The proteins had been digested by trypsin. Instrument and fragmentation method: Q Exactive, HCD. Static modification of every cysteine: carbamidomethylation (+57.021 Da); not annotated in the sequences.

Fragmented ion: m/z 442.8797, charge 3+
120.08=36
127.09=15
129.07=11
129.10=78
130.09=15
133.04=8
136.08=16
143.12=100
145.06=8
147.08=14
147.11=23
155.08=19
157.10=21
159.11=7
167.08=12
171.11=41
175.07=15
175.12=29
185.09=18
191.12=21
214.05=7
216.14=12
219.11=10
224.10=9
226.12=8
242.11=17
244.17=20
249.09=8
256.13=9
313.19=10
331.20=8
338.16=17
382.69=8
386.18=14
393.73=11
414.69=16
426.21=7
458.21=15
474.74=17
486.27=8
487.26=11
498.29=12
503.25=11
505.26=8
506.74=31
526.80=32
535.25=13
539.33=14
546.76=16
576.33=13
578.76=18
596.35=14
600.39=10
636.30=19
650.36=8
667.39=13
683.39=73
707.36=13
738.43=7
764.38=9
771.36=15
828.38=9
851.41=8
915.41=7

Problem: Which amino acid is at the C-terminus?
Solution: Arginine, written R.

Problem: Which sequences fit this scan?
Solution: GLSGPSGPGHM(+15.99)ASR (confidence 98%)

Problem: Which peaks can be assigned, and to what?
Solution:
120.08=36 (none)
127.09=15 (none)
129.07=11 (none)
129.10=78 (none)
130.09=15 (none)
133.04=8 (none)
136.08=16 (none)
143.12=100 (a2)
145.06=8 (none)
147.08=14 (none)
147.11=23 (none)
155.08=19 (none)
157.10=21 (none)
159.11=7 (none)
167.08=12 (none)
171.11=41 (b2)
175.07=15 (none)
175.12=29 (y1)
185.09=18 (none)
191.12=21 (none)
214.05=7 (none)
216.14=12 (none)
219.11=10 (none)
224.10=9 (int(SGP-18))
226.12=8 (none)
242.11=17 (int(SGP))
244.17=20 (none)
249.09=8 (none)
256.13=9 (none)
313.19=10 (none)
331.20=8 (none)
338.16=17 (none)
382.69=8 (y8-64^2)
386.18=14 (y7^2)
393.73=11 (none)
414.69=16 (y8^2)
426.21=7 (y9-64^2)
458.21=15 (y9^2)
474.74=17 (y10-64^2)
486.27=8 (none)
487.26=11 (none)
498.29=12 (none)
503.25=11 (y11-64^2)
505.26=8 (none)
506.74=31 (y10^2)
526.80=32 (none)
535.25=13 (y11^2)
539.33=14 (none)
546.76=16 (y12-64^2)
576.33=13 (none)
578.76=18 (y12^2)
596.35=14 (none)
600.39=10 (none)
636.30=19 (none)
650.36=8 (none)
667.39=13 (none)
683.39=73 (none)
707.36=13 (y7-64)
738.43=7 (none)
764.38=9 (y8-64)
771.36=15 (y7)
828.38=9 (y8)
851.41=8 (y9-64)
915.41=7 (y9)

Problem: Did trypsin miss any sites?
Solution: Zero missed sites.

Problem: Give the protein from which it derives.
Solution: Scaffold attachment factor B2 (SAFB2, Q14151), residues 884 to 897.